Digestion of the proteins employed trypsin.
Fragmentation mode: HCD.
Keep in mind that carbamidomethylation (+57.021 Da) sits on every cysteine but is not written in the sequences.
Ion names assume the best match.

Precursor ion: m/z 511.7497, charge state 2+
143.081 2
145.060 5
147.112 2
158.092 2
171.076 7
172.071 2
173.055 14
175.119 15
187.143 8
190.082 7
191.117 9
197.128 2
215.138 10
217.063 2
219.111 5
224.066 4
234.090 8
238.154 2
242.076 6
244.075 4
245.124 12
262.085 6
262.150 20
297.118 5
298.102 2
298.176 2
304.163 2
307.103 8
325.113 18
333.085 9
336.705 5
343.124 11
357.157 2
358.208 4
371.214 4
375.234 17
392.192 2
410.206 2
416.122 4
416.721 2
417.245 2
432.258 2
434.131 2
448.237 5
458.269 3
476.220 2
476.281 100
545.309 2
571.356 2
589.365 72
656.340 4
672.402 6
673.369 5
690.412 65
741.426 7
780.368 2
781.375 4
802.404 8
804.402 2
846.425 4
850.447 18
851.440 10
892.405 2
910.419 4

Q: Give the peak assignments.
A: y1 = 175.119, y2 = 262.150, y3 = 375.234, y4 = 476.281, y5 = 589.365, y6 = 690.412, y7 = 850.447, b2 = 173.055, b3 = 333.085, b4 = 434.131, y1-NH3 = 158.092, y2-NH3 = 245.124, y3-NH3 = 358.208, y4-H2O = 458.269, y5-H2O = 571.356, y6-H2O = 672.402, y6-H2O++ = 336.705, y7-H2O++ = 416.721, b4-H2O = 416.122, a2 = 145.060, int. TI-CO = 187.143, int. TI-H2O = 197.128, int. TI = 215.138, int. CT-CO = 234.090, int. CT-H2O = 244.075, int. CT = 262.085

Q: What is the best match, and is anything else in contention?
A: GDCTITISR (99%)

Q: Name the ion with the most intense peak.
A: The ion observed at m/z 476.281 is y4. It represents the last 4 residues (TISR), charge 1+.